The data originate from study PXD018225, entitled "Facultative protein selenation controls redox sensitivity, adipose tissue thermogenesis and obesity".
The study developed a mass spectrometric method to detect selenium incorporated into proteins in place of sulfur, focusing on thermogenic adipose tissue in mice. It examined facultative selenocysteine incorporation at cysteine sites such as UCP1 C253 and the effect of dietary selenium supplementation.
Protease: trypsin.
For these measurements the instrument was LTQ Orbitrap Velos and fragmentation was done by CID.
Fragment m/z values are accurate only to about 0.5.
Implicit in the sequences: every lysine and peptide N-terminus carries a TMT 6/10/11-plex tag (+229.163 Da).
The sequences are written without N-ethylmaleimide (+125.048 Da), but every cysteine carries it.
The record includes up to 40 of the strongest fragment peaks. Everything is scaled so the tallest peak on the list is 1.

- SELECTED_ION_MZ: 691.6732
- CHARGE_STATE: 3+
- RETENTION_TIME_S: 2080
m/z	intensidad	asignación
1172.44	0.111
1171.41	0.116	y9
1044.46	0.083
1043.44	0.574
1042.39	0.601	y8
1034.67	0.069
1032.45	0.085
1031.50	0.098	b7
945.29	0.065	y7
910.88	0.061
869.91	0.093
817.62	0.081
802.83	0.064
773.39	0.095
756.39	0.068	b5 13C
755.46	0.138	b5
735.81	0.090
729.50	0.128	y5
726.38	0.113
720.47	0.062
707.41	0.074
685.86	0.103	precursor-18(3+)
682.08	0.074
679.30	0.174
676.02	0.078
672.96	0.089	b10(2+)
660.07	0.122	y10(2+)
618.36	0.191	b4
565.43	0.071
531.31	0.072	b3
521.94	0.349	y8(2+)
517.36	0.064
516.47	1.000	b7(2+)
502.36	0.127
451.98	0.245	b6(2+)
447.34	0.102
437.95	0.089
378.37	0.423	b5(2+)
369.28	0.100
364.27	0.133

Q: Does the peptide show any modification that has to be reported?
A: No reportable modification.

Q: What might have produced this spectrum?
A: VAMSHFEPSEYIRYD [near certain]

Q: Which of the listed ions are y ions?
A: y5, y7, y8, y9 and y10.

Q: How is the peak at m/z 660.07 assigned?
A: What appears at m/z 660.07 is y10(2+), namely the last 10 residues (FEPSEYIRYD), charge 2+.

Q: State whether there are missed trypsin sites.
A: 1 (after R13).

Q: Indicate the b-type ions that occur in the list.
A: b3, b4, b5, b6, b7 and b10.